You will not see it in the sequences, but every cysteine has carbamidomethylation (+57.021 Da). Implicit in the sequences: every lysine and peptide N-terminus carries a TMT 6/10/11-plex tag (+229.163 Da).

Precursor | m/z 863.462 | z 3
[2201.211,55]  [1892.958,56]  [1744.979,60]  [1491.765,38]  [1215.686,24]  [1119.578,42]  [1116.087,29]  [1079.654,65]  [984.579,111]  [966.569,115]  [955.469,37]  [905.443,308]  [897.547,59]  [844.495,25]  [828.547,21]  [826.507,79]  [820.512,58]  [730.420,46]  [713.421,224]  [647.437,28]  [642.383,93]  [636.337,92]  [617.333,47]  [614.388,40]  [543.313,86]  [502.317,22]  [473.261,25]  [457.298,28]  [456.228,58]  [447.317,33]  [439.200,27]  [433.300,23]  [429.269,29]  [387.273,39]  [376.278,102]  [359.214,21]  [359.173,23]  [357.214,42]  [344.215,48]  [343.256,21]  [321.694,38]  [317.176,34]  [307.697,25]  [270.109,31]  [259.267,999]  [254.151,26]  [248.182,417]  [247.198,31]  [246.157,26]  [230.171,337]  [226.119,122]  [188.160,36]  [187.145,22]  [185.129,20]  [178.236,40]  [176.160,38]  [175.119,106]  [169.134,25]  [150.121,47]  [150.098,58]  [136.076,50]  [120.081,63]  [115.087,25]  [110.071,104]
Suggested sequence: AQNVALASLPQFTIPGDISSSSR
How sure: 0.90
Modifications: only the fixed ones | Elemental formula: C110[13C]4H187N30[15N]O37 | Explained intensity: 38% | Backbone bonds with an ion: 12 of 22 | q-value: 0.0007 | Protein: o-succinylbenzoate synthase (menC, O34514) | Neutral mass: 2587.364 Da | Residues whose order the peaks leave open: A1-Q2, P10-F12, T13-I14, P15-D17, I18-S22
Assigned peaks: 230.171 cleaved tag; 905.443 y9; 713.421 b5; 966.569 b8-18; 984.579 b8; 175.119 y1; 642.383 b4; 636.337 y6; 543.313 b3; 826.507 b6; 1079.654 b9-18; 120.081 immonium F; 897.547 b7; 1119.578 y11; 614.388 a4; 1491.765 y14; 270.109 int PGD; 429.269 b2

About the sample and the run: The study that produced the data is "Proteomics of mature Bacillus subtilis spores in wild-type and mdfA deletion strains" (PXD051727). organism=Bacillus subtilis PY79. Experimental condition: strain: PY79; material: mature spores; extract: high pH reversed-phase peptide fraction; fraction: 7. Proteins were proteolysed with trypsin. The mass spectrometer was Orbitrap Fusion.